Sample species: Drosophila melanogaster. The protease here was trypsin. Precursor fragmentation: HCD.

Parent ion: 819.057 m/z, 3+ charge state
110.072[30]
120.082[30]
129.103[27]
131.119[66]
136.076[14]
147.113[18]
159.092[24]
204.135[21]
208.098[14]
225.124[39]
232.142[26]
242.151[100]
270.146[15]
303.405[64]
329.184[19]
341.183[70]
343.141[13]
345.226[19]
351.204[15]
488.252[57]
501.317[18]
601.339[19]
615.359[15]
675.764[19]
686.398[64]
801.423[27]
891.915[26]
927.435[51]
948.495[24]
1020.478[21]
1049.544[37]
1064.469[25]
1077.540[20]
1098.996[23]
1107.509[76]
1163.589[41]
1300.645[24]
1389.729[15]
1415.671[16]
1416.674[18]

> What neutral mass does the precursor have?
That works out to 2454.149 Da: (m/z − 1.00728) × 3.

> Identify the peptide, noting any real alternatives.
IQSSWAGFYDHNTFDANGVIGR
Confidence: confident, 99%

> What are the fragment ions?
232.142: y2, 345.226: y3, 501.317: y5, 615.359: y6, 686.398: y7, 801.423: y8, 948.495: y9, 1049.544: y10, 1163.589: y11, 1300.645: y12, 1415.671: y13, 891.915: y16^2, 927.435: y17^2, 1020.478: y18^2, 1107.509: y20^2, 242.151: b2, 329.184: b3, 1098.996: y20-17^2, 225.124: b2-17, 110.072: Imm-H, 120.082: Imm-F, 136.076: Imm-Y, 159.092: Imm-W, 1416.674: y13 M+1

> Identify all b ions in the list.
b2 and b3.

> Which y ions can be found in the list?
y2, y3, y5, y6, y7, y8, y9, y10, y11, y12, y13, y16, y17, y18 and y20.